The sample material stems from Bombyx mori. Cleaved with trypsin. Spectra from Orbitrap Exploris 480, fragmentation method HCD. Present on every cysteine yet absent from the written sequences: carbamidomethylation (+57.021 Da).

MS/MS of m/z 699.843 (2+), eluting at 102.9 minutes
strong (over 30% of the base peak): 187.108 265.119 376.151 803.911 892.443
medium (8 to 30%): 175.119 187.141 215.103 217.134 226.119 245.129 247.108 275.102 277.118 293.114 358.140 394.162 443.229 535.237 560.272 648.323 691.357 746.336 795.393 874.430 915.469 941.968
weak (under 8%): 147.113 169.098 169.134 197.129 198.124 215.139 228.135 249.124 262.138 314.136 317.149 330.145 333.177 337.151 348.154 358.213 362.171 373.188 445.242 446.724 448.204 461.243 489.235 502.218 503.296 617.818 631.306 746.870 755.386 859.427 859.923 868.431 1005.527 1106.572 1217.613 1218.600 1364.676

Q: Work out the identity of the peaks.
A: 147.113: y1 +K, 262.138: y2 +D, 333.177: y3 +A, 448.204: y4 +D, 535.237: y5 +S, 648.323: y6 +L, 795.393: y7 +F, 892.443: y8 +P, 446.724: y8^2+, 1005.527: y9 +I, 1106.572: y10 +T, 293.114: b2 +EY, 394.162: b3 +T, 874.430: y8-H2O, 275.102: b2-H2O, 376.151: b3-H2O, 489.235: b4-H2O, 265.119: a2, 197.129: int. TI-H2O, 215.139: int. TI, 217.134: int. PF-CO, 245.129: int. PF, 358.213: int. IPF, 445.242: int. PFLS, 560.272: int. PFLSD, 631.306: int. PFLSDA

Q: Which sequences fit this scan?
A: EYTIPFLSDADK
Certainty: 99%

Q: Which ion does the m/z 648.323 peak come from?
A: Ion y6 is the peak at m/z 648.323: the last 6 residues (LSDADK), charge 1+.

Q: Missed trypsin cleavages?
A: There are none.

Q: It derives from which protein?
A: Dipeptidyl peptidase 3 (101739960, A0A8R1WH64), residues 460 to 471.

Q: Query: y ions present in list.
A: y1, y2, y3, y4, y5, y6, y7, y8, y9 and y10.